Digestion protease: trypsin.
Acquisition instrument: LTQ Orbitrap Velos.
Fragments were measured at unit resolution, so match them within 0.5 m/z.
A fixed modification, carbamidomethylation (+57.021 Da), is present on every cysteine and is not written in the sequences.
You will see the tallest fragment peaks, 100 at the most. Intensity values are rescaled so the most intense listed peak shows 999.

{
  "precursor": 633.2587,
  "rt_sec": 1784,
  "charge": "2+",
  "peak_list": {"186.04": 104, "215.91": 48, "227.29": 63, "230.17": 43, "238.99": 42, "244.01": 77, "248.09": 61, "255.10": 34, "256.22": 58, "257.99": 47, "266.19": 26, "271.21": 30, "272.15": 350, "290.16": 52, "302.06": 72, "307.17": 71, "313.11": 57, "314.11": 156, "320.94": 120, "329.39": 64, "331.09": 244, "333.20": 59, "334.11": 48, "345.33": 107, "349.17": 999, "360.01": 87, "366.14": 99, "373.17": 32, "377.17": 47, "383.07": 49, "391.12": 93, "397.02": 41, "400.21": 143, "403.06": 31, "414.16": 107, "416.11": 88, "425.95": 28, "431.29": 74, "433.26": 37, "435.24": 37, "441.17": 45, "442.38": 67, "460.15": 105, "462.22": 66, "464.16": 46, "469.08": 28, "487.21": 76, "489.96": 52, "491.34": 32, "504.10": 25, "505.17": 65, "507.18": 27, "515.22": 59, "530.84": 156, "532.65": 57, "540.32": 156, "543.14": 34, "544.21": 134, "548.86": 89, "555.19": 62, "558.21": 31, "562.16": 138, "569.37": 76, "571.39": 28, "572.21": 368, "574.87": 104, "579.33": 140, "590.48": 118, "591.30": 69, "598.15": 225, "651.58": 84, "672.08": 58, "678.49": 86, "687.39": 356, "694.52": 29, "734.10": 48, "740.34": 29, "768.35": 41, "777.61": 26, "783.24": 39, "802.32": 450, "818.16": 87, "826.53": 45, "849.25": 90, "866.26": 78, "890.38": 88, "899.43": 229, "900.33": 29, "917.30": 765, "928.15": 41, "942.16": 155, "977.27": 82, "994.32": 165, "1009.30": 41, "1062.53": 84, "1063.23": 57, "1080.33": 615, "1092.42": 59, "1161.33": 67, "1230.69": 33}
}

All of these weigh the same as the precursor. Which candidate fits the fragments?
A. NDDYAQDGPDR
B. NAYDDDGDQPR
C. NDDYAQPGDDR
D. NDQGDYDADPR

Best fit: B
Matches (b and y ions) = 5 for A, 16 for B, 6 for C and 4 for D.

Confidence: 99%
Peaks accounted for: b_2 (186.04) | y_2-NH3 (255.10) | y_2 (272.15) | b_3-H2O (331.09) | b_3 (349.17) | y_3 (400.21) | b_4 (464.16) | y_4 (515.22) | y_5-NH3 (555.19) | b_5-NH3 (562.16) | y_5 (572.21) | b_5 (579.33) | y_6 (687.39) | y_7 (802.32) | b_8-NH3 (849.25) | b_8 (866.26) | y_8-H2O (899.43) | y_8 (917.30) | b_9-NH3 (977.27) | b_9 (994.32) | y_9 (1080.33)